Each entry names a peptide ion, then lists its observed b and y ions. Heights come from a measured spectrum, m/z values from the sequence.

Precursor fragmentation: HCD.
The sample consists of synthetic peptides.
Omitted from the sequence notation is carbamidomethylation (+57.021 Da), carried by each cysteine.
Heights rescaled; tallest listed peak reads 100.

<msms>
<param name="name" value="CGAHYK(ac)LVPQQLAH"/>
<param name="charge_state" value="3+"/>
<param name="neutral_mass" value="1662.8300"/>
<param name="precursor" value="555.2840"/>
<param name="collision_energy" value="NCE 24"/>
<m_z>156.077 347.188 380.166 396.722 426.155 436.708 468.257 486.242 596.315 693.368 759.324 792.436 872.408 905.520 971.477</m_z>
<rel>4 52 24 3 1 46 5 12 2 100 17 3 50 1 23</rel>
<label>"y1" "y6(2+)" "b6(2+)" "y7(2+)" "b4" "b7(2+)" "y4" "b8(2+)" "y5" "y6" "b6" "y7" "b7" "y8" "b8"</label>
</msms>

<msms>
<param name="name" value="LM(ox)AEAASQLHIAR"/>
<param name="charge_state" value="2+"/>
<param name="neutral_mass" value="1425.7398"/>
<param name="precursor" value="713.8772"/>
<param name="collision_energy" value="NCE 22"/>
<m_z>175.119 246.156 261.127 332.164 359.240 461.206 496.299 532.244 583.817 603.281 609.383 657.335 737.442 818.371 824.474 895.511 931.455 966.548 1068.514 1095.591 1166.628 1181.598</m_z>
<rel>19 40 63 28 23 42 70 23 44 33 26 42 19 16 79 53 14 65 26 23 100 21</rel>
<label>"y1" "y2" "b2" "b3" "y3" "b4" "y4" "b5" "y11(2+)" "b6" "y5" "y12(2+)" "y6" "b8" "y7" "y8" "b9" "y9" "b10" "y10" "y11" "b11"</label>
</msms>

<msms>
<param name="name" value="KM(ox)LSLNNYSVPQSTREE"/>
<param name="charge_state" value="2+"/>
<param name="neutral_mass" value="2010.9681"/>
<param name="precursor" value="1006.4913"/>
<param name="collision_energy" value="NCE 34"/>
<m_z>276.138 389.222 433.204 476.254 534.252 589.338 621.284 703.381 749.342 846.395 945.464 980.487 1032.496 1067.519 1166.587 1195.559 1309.602 1423.645 1536.729 1623.761</m_z>
<rel>6 3 3 3 5 3 9 2 4 100 12 1 24 2 2 13 8 8 2 2</rel>
<label>"b2" "b3" "y3" "b4" "y4" "b5" "y5" "b6" "y6" "y7" "y8" "b8" "y9" "b9" "b10" "y10" "y11" "y12" "y13" "y14"</label>
</msms>